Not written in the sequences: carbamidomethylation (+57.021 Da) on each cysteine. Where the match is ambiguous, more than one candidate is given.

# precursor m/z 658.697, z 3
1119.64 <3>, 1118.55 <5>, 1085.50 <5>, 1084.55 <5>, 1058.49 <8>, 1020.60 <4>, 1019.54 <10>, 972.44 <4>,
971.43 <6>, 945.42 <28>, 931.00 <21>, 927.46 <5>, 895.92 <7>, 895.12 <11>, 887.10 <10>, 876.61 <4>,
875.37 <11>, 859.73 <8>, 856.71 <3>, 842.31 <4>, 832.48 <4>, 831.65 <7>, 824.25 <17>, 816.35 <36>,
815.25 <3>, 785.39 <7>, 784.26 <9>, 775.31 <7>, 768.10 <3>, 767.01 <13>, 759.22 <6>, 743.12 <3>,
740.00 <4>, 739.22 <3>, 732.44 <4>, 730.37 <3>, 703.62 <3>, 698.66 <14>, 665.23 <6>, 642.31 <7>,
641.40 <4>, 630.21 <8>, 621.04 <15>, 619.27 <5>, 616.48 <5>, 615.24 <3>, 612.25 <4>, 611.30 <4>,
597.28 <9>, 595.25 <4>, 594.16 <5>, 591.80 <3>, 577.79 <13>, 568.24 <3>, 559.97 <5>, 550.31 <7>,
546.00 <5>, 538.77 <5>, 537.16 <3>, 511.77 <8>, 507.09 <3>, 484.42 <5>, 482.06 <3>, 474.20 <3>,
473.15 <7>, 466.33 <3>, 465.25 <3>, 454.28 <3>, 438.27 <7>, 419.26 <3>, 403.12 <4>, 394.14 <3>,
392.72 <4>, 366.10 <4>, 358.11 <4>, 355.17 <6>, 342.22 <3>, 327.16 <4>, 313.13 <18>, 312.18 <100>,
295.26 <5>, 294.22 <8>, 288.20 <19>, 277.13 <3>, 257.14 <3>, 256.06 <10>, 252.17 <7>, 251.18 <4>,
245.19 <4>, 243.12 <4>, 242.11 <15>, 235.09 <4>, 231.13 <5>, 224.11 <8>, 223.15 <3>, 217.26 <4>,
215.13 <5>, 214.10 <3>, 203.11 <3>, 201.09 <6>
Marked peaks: 665.23 y6; 875.37 y8 +PI; 1019.54 y10 +GS; 1118.55 y11 +V; 931.00 y18++; 621.04 y18+++; 201.09 b2 +LS; 630.21 b6; 945.42 y9-NH3; 1020.60 y10 M+1; 1119.64 y11 M+1
Peptide matches:
1. LSGQEDIIVGSPIAGRPHK [99%]
Mods: none | Formula: C86H144N26O27 | Calculated mass: 1973.0694 Da | Intensity explained: 16% | Bond coverage: 7 of 18 | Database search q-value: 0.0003 | Stretches of unproven order: G3-D6, G10-S11, P12-I13, A14-K19

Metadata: Organism of origin: Bacillus subtilis subsp. subtilis NCIB 3610 = ATCC 6051 = DSM 10. Sample conditions: strain: NCIB 3610; material: pellicle biofilm cells; time: 28 h. The sample was digested using trypsin. Method used for fragmentation: HCD. The fragment scans are low resolution (about ±0.5 m/z).